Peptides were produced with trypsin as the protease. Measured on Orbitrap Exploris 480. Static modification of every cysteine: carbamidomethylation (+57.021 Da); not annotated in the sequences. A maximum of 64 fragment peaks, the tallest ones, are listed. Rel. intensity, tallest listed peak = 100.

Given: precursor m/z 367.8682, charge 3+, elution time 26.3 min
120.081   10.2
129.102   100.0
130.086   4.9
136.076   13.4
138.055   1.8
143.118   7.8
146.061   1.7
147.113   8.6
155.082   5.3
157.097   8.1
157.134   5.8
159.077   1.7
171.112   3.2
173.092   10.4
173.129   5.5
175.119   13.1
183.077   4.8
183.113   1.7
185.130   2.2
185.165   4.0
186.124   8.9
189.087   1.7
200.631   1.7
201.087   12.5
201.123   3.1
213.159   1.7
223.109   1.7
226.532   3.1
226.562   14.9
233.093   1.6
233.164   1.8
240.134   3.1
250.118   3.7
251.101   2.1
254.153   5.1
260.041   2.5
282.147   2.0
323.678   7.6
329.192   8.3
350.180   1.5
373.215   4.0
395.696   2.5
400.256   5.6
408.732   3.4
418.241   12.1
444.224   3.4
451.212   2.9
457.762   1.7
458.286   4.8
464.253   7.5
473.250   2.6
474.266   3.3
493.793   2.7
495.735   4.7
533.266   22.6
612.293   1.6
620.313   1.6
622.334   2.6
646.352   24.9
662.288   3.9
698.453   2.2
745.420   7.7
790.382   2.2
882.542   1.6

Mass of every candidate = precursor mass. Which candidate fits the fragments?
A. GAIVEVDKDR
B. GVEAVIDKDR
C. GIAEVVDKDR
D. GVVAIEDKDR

B
Matches among the b and y ions: 3 for A, 10 for B, 4 for C and 5 for D.

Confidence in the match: almost certain
Annotated peaks: 129.102: a2; 646.352: y5; 533.266: y4; 175.119: y1; 201.087: int EA; 418.241: y3; 173.092: int EA-CO; 157.097: b2; 143.118: int AV-CO; 745.420: y6; 323.678: y5^2; 464.253: y8-H2O^2; 183.077: int EA-H2O; 185.165: int VI-CO; 373.215: y6^2; 408.732: y7^2; 171.112: int AV; 473.250: y8^2; 213.159: int VI